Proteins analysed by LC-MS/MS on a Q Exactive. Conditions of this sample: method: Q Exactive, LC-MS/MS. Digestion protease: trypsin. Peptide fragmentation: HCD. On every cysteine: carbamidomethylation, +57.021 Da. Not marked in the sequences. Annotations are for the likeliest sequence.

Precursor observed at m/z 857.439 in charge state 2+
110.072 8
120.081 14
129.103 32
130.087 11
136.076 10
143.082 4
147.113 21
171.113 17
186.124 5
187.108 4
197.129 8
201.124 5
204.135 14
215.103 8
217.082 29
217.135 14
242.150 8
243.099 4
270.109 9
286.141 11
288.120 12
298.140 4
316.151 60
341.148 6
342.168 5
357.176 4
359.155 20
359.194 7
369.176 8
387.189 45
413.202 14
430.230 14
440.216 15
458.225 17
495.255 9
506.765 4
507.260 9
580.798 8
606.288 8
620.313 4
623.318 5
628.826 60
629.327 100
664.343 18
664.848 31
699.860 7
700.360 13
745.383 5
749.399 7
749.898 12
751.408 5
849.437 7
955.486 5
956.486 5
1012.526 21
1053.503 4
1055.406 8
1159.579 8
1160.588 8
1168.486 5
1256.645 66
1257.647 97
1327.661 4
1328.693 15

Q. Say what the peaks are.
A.
| m/z | ion |
|---|---|
| 120.081 | imm F |
| 129.103 | y1-H2O |
| 130.087 | y1-NH3 |
| 143.082 | internal AA |
| 147.113 | y1 |
| 171.113 | internal VA |
| 186.124 | y2-H2O |
| 187.108 | y2-NH3 |
| 204.135 | y2 |
| 215.103 | internal DV |
| 217.082 | b2 |
| 242.150 | internal VAA |
| 286.141 | internal DVA |
| 298.140 | b3-H2O |
| 316.151 | b3 |
| 357.176 | internal DVAA |
| 359.194 | a4 |
| 369.176 | b4-H2O |
| 387.189 | b4 |
| 430.230 | a5 |
| 440.216 | b5-H2O |
| 458.225 | b5 |
| 495.255 | y5 |
| 506.765 | y10^2+ |
| 606.288 | y6-NH3 |
| 620.313 | y12-NH3^2+ |
| 623.318 | y6 |
| 628.826 | y12^2+ |
| 664.343 | y13^2+ |
| 699.860 | y14^2+ |
| 700.360 | y14^2+ isotope |
| 749.399 | y15^2+ |
| 749.898 | y15^2+ isotope |
| 751.408 | y7 |
| 955.486 | y9 |
| 956.486 | y9 isotope |
| 1012.526 | y10 |
| 1159.579 | y11 |
| 1160.588 | y11 isotope |
| 1256.645 | y12 |
| 1257.647 | y12 isotope |
| 1327.661 | y13 |

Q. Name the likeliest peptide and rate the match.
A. TDVAAPFGGFKQSGFGK
How sure: 99%
Competing matches: none

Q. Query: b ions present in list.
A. b2, b3, b4 and b5.

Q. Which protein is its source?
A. Cytosolic 10-formyltetrahydrofolate dehydrogenase (ALDH1L1, O75891), residues 866 to 882.